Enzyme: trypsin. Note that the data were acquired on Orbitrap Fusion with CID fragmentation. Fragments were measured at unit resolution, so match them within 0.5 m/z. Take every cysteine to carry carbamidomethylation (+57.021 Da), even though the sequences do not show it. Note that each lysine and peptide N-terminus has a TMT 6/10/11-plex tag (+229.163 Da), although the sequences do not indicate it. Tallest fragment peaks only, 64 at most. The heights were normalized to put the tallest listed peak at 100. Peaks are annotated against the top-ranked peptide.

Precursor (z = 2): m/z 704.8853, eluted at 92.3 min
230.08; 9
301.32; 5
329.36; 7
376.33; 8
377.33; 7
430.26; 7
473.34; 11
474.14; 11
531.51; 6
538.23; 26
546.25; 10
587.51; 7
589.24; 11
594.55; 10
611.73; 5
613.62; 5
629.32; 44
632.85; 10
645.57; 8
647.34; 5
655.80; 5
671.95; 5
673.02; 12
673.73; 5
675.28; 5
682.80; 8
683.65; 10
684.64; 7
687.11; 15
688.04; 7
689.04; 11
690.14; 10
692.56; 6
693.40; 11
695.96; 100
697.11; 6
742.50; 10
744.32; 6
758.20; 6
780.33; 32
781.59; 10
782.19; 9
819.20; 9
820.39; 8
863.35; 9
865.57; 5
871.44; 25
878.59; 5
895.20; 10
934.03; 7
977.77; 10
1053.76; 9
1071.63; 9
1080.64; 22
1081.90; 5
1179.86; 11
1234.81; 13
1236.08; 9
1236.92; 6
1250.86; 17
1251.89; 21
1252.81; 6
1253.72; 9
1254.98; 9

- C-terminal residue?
  R = arginine.

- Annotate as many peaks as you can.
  {"538.23": "y4", "780.33": "y6", "895.20": "y7", "1080.64": "y9", "329.36": "b1", "629.32": "b4", "742.50": "b5", "871.44": "b6", "1071.63": "b8", "1234.81": "b9", "301.32": "a1", "695.96": "parent-H2O^2"}

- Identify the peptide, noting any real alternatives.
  {"VGQDIESIYR": "99%"}

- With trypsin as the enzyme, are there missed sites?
  Count: 0.

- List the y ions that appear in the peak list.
  y4, y6, y7 and y9.